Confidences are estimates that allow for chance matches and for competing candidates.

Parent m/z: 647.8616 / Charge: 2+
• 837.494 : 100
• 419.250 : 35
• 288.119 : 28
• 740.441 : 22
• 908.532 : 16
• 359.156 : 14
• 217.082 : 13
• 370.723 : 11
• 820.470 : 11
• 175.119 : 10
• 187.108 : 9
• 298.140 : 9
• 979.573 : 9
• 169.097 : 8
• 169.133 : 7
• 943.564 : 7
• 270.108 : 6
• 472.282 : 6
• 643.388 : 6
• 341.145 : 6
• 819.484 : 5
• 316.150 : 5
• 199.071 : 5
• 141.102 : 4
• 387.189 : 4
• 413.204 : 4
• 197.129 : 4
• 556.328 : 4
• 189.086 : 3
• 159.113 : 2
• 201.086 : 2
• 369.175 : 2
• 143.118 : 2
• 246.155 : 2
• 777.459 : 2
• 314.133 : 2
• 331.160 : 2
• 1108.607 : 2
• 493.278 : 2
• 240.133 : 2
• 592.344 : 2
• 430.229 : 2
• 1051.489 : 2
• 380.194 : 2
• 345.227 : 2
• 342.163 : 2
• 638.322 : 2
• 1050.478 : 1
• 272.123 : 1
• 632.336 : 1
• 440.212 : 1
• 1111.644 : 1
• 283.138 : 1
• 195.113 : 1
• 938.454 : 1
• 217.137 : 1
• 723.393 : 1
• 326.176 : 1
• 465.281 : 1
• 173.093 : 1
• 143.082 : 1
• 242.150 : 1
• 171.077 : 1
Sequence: VSEAAPPGQLVAR (99%)
PTMs: none; Calculated mass: 1293.7041 Da; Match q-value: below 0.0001; Neutral mass: 1293.709 Da; Order not fixed by the main ion series: V1-S2, G8-L10
What each peak is: 175.119: y1; 246.155: y2; 345.227: y3; 643.388: y6; 740.441: y7; 370.723: y7^2; 837.494: y8; 419.250: y8^2; 908.532: y9; 979.573: y10; 1108.607: y11; 187.108: b2; 316.150: b3; 387.189: b4; 820.470: y8-NH3; 169.097: b2-H2O; 298.140: b3-H2O; 369.175: b4-H2O; 440.212: b5-H2O; 159.113: a2; 143.082: internal AA; 173.093: internal EA-CO; 189.086: internal SE-CO; 195.113: internal PP; 199.071: internal SE-H2O; 201.086: internal EA; 217.082: internal SE; 240.133: internal AAP; 242.150: internal QL; 270.108: internal SEA-H2O; 272.123: internal EAA; 283.138: internal PGQ; 288.119: internal SEA; 359.156: internal SEAA; 380.194: internal PPGQ; 493.278: internal PPGQL; 592.344: internal PPGQLV

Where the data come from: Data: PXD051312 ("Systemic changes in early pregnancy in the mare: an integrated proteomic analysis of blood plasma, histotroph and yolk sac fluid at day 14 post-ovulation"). Organism(s): Equus caballus. The digesting enzyme was trypsin. Peptide fragmentation: HCD.